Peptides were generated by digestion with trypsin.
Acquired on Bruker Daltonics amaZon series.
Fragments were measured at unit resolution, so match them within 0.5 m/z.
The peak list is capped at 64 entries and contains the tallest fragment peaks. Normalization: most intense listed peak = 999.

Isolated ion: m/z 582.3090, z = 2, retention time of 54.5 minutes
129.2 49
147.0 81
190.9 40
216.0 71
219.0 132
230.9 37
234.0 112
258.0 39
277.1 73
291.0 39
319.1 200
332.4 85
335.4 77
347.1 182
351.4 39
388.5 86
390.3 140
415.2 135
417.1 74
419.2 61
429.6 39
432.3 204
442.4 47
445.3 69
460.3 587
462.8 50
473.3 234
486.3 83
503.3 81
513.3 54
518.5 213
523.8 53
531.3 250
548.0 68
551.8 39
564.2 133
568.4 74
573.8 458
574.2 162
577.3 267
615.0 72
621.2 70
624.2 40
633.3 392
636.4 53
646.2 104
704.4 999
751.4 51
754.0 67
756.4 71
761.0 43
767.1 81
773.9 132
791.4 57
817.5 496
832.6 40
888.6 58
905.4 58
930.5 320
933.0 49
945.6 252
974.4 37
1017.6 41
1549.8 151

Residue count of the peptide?
12 residues.

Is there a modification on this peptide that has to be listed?
No modification to report.

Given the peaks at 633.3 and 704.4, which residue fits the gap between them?
The step is 71.1; alanine (A) has residue mass 71.0 and matches it.

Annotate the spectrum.
147.0 y1 | 234.0 y2 | 390.3 y4 | 518.5 y5 | 633.3 y6 | 704.4 y7 | 817.5 y8 | 945.6 y10 | 473.3 y10 2+ | 219.0 b2 | 347.1 b4 | 460.3 b5 | 531.3 b6 | 646.2 b7 | 930.5 b10 | 1017.6 b11 | 129.2 y1-H2O | 258.0 b3-H2O | 442.4 b5-H2O | 513.3 b6-H2O | 756.4 b8-H2O | 319.1 a4 | 432.3 a5 | 503.3 a6 | 574.2 prec-NH3 2+

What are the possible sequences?
FAGALADQGVSK
Estimated probability: 0.99
Also possible: none in contention

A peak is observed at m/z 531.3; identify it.
The ion b6 accounts for m/z 531.3: the first 6 residues (FAGALA), charge 1+.

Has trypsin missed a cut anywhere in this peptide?
None present.

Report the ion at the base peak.
m/z 704.4 is assigned as y7, that is, the last 7 residues (ADQGVSK), charge 1+.